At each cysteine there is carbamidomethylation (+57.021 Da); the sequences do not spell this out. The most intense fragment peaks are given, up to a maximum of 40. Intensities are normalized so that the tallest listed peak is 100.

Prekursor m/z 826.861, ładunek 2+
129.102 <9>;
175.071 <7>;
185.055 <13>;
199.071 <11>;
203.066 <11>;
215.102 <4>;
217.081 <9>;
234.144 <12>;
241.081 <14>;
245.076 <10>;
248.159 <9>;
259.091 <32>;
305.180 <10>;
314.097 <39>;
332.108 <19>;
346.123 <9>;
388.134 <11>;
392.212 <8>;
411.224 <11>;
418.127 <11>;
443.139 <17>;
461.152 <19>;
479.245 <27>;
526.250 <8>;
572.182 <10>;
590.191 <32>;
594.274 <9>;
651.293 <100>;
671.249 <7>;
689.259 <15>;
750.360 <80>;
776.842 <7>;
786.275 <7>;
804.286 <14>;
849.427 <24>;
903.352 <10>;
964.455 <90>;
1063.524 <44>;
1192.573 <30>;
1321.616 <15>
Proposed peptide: DSEEEVDVVGDSSASK
Chance of being right: 99%
Theoretical neutral mass: 1651.7061 Da
Backbone bonds with an ion: 13 of 15
Source protein: ZZ-type zinc finger-containing protein 3 (ZZZ3, Q8IYH5)
Location: 313-328
Taxon: Homo sapiens
Peak identities: [(651.293, "y7"), (964.455, "y10"), (750.360, "y8"), (1063.524, "y11"), (314.097, "b3-H2O"), (590.191, "b5"), (259.091, "internal EE"), (1192.573, "y12"), (479.245, "y5"), (849.427, "y9"), (332.108, "b3"), (461.152, "b4"), (443.139, "b4-H2O"), (1321.616, "y13"), (689.259, "b6"), (241.081, "internal EE-H2O"), (804.286, "b7"), (185.055, "b2-H2O"), (234.144, "y2"), (199.071, "internal SE-H2O"), (203.066, "b2"), (388.134, "internal EEE"), (572.182, "b5-H2O"), (305.180, "y3"), (903.352, "b8"), (346.123, "internal SEE"), (594.274, "y6"), (129.102, "y1-H2O"), (217.081, "internal SE"), (392.212, "y4"), (671.249, "b6-H2O"), (175.071, "a2"), (786.275, "b7-H2O"), (215.102, "internal VD")]

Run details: Source organism: Homo sapiens. The sample: strain: K562; treatment: none (nuclear proteome); extract: nuclear extract, FASP digest; method: label-free, SAX fractionation; fraction: SAX pH 3. The proteins underwent trypsin digestion. Tandem mass spectra were obtained by HCD.